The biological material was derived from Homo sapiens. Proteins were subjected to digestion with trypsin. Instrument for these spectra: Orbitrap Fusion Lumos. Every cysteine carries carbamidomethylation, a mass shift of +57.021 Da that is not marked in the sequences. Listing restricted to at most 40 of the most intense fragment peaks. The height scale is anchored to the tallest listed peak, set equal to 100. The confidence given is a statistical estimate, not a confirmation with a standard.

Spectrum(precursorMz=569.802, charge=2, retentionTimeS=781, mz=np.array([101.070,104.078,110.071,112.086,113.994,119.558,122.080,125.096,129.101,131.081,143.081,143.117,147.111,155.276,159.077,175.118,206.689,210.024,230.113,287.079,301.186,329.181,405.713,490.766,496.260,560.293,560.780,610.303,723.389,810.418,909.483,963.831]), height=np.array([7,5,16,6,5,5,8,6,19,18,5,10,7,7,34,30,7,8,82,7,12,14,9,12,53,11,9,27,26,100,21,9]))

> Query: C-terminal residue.
R = arginine.

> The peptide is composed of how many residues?
Residues: 11.

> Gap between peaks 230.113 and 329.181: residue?
The gap equals 99.068 and corresponds to valine (V), which has a residue mass of 99.068.

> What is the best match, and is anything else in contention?
SAAVSLNPSHR
Confidence in the match: almost certain

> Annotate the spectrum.
110.071 immonium H | 112.086 immonium R-17 | 131.081 a2 | 143.081 int(AA) | 159.077 b2 | 175.118 y1 | 230.113 b3 | 301.186 a4 | 329.181 b4 | 405.713 y7^2+ | 490.766 y9^2+ | 496.260 y4 | 610.303 y5 | 723.389 y6 | 810.418 y7 | 909.483 y8